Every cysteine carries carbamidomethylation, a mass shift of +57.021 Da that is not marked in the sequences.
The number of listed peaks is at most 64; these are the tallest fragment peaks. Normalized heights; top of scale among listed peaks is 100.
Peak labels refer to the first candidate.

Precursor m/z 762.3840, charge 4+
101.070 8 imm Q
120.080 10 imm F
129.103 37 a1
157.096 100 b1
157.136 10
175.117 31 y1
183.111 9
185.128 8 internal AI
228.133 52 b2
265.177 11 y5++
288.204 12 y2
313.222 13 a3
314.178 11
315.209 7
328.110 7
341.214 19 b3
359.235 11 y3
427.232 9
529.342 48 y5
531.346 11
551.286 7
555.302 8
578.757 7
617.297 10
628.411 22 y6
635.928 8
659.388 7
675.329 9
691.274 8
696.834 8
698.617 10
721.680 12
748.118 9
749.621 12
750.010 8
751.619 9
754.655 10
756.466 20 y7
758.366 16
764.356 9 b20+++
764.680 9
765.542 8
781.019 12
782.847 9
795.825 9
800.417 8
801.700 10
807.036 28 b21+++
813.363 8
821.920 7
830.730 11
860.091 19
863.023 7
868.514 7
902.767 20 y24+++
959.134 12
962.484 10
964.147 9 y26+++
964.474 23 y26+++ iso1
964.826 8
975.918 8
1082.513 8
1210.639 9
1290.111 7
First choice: (carb)-LAIEAGFHHIDSAHVYNNEEQVGLAIR, low, 40%

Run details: The specimen is from Homo sapiens. Cells lysed in 8 M urea, reduced with DTT, alkylated with IAA, trypsin digested, desalted on C18. LC-MS/MS on 1290 HPLC with 6550 iFunnel QTOF, peptide mapping column, 60 min gradient, data-dependent acquisition. Experimental condition: strain: HepaRG; material: differentiated HepaRG cells. Proteins were subjected to digestion with trypsin. Data acquired on 6550 iFunnel Q-TOF LC/MS.